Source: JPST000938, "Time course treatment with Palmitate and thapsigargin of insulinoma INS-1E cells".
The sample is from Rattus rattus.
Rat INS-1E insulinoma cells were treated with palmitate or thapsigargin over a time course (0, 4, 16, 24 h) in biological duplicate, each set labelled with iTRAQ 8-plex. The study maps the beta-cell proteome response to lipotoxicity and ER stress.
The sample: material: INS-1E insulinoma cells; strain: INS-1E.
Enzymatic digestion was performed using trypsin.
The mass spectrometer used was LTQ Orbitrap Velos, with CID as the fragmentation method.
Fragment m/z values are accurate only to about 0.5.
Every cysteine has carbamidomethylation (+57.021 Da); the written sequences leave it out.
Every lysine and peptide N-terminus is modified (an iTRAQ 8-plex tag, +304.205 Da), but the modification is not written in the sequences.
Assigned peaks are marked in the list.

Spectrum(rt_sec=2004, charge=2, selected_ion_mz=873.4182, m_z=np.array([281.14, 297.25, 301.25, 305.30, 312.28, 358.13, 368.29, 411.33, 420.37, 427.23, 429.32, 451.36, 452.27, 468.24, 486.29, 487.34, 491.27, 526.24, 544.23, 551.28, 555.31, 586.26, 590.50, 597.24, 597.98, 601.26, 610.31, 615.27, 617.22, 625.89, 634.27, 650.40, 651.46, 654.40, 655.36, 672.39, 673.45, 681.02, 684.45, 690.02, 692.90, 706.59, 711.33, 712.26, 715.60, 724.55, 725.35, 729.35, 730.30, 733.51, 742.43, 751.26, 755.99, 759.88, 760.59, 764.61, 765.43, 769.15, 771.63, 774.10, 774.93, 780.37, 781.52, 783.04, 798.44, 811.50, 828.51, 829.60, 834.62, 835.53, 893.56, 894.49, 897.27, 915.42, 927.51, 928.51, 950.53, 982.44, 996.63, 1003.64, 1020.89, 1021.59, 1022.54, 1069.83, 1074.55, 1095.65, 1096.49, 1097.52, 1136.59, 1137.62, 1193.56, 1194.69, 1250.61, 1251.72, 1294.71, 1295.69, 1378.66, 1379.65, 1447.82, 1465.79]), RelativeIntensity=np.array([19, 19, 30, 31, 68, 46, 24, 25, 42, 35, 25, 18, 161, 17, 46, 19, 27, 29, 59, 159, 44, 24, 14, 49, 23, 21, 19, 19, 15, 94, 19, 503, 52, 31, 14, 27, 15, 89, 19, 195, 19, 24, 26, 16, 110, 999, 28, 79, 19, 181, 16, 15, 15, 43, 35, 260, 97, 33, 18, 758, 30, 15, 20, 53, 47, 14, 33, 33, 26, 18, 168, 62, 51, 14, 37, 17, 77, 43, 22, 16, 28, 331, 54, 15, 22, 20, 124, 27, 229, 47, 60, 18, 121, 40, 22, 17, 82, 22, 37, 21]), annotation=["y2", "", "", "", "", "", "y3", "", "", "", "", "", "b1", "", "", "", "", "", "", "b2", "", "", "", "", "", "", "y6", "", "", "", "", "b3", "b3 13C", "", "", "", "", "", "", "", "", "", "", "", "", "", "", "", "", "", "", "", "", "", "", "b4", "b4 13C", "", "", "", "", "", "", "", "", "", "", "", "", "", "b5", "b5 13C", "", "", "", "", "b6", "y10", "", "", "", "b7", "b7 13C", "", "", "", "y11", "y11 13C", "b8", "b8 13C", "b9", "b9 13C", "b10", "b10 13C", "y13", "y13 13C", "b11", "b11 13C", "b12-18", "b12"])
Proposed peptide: M[Oxidation]VVNEGADGGQSVY
Est. probability: 99%
PTMs: oxidation on M1 | Molecular formula: C66[13C]7H116N19[15N]O27S | Calculated mass: 1744.8245 Da | Bond coverage: 12 of 13 | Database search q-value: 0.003 | Source protein: Adenosine 5'-monophosphoramidase HINT1 (Hint1, P62959) | Position in protein: 96-109 | Termini: one end was not made by the enzyme | Residues the ladder does not order: V13-Y14